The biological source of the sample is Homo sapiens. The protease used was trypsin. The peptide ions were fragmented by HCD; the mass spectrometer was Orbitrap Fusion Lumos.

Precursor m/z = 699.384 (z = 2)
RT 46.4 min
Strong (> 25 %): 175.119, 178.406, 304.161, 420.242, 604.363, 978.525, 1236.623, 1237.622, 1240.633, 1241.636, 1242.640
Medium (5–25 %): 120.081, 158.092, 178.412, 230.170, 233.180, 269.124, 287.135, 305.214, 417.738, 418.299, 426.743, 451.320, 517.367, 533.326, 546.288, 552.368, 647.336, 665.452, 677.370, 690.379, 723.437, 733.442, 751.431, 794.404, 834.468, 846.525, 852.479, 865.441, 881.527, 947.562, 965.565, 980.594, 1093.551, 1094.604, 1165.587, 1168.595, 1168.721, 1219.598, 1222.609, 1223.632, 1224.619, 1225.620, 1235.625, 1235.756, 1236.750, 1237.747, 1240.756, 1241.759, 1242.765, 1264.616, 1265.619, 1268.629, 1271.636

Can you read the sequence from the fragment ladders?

Precursor record: m/z 699.384 | charge 2+ | neutral mass 1396.753 Da.

y fragments, read from the C-terminus, starting with one water and one proton (19.018):
y1 175.119: +156.101 = R
y2 304.161: +129.042 = E
y4 546.288: +242.127 = a gap that fits E + L/I (order open)
y5 647.336: +101.048 = T
y6 794.404: +147.068 = F
y7 865.441: +71.037 = A
y8 978.525: +113.084 = L/I
Taking the last y ion from MH+ leaves 419.24 = D with the terminal +304.21

b fragments, read from the N-terminus, starting with one proton (1.007):
b1 420.242: +419.235 = D with the terminal +304.21
b2 533.326: +113.084 = L/I
b3 604.363: +71.037 = A
b4 751.431: +147.068 = F
b5 852.479: +101.048 = T
b6 965.565: +113.086 = L/I
b7 1094.604: +129.039 = E
MH+ less water exceeds the last b ion by 285.15, corresponding to a gap that fits E + R, or V + W (order open)

(tmtpro)-DLAFTLEER, calculated mass 1396.752 Da, is the peptide that was matched. The steps do not tell L from I, so the letters chosen there are not shown by the ladders.

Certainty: very high, 99%
Fragment matches: immonium F 120.081, y1-NH3 158.092, y1 175.119, y2-NH3 287.135, y2 304.161, cleaved tag 305.214, b1 420.242, b2 533.326, y4 546.288, b3 604.363, y5 647.336, prec-H2O++ 690.379, a4 723.437, b4 751.431, y6 794.404, b5-H2O 834.468, b5 852.479, y7 865.441, b6 965.565, y8 978.525, b7 1094.604